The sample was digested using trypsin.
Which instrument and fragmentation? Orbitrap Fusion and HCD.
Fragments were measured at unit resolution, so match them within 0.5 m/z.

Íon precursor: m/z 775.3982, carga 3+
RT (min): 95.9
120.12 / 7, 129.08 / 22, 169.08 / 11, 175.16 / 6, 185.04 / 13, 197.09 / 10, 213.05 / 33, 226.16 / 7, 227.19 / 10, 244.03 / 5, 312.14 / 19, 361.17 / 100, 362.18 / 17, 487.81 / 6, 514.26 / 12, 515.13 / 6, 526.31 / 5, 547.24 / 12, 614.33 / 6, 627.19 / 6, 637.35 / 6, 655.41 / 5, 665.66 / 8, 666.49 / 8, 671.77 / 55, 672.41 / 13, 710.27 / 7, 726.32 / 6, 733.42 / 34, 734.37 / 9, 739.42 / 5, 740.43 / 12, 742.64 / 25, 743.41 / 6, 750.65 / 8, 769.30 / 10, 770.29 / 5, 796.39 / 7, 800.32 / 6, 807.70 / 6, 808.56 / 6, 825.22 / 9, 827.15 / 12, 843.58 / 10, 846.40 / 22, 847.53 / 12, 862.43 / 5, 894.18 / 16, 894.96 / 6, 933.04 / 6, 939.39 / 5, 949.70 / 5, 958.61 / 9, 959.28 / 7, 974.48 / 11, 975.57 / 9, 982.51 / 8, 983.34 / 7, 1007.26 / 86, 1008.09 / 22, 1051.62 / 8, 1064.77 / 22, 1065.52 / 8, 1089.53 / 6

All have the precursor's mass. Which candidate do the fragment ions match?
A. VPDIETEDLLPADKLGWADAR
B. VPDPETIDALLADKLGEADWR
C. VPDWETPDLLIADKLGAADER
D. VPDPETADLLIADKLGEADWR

Select D (VPDPETADLLIADKLGEADWR).

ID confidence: 0.99
Fragment assignments:
169.08 → a2
175.16 → y1
197.09 → b2
312.14 → b3
361.17 → y2
362.18 → y2 isotope
487.81 → y8^2+
526.31 → b10^2+
547.24 → y4
637.35 → y11^2+
671.77 → y18^3+
710.27 → b7
733.42 → y6
734.37 → y6 isotope
742.64 → y20^3+
750.65 → y13^2+
796.39 → b15^2+
825.22 → b16^2+ or b8
843.58 → y15^2+
846.40 → y7
847.53 → y7 isotope
894.18 → y16^2+
958.61 → y17^2+
974.48 → y8
982.51 → b19^2+
1007.26 → y18^2+
1051.62 → b10
1064.77 → y19^2+
1089.53 → y9